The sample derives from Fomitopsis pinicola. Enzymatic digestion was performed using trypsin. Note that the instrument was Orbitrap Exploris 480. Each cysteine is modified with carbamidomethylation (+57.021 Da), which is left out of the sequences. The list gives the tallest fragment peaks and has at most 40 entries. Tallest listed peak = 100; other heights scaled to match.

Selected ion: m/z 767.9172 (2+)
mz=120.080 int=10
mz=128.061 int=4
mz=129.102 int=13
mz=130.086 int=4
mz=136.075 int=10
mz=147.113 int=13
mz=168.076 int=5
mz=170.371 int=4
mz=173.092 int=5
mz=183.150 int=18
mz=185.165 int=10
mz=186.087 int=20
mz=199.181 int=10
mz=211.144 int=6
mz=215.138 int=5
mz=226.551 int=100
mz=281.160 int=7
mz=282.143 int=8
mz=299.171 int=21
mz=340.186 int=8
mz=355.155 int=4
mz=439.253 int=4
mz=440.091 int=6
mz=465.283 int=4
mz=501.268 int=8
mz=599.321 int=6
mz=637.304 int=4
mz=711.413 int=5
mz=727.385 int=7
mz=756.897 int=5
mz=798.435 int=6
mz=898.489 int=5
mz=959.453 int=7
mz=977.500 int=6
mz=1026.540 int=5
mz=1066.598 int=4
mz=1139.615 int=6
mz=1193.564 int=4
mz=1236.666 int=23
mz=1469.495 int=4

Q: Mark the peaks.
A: 147.11 -> y1 +K; 599.32 -> y5; 727.39 -> y6 +Q; 1026.54 -> y9 +EVA; 1139.62 -> y10 +I; 1236.67 -> y11 +P; 186.09 -> b2 +QG; 299.17 -> b3 +I; 129.10 -> y1-H2O; 130.09 -> y1-NH3; 168.08 -> b2-H2O; 281.16 -> b3-H2O; 282.14 -> b3-NH3; 340.19 -> int(PIE); 439.25 -> int(PIEV); 120.08 -> immonium F; 136.08 -> immonium Y

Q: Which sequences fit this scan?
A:
1. QGIPIEVAQFAYAK: very high, 99%

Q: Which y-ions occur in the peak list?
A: y1, y5, y6, y9, y10 and y11.

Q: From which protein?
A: Ribose-5-phosphate isomerase (DAEQUDRAFT_724536, A0A165RU89, Daedalea quercina), residues 188 to 201; the same sequence is also encoded elsewhere (other genes: 1).

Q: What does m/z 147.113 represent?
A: m/z 147.113 is identified as y1, representing the last residue (K), charge 1+.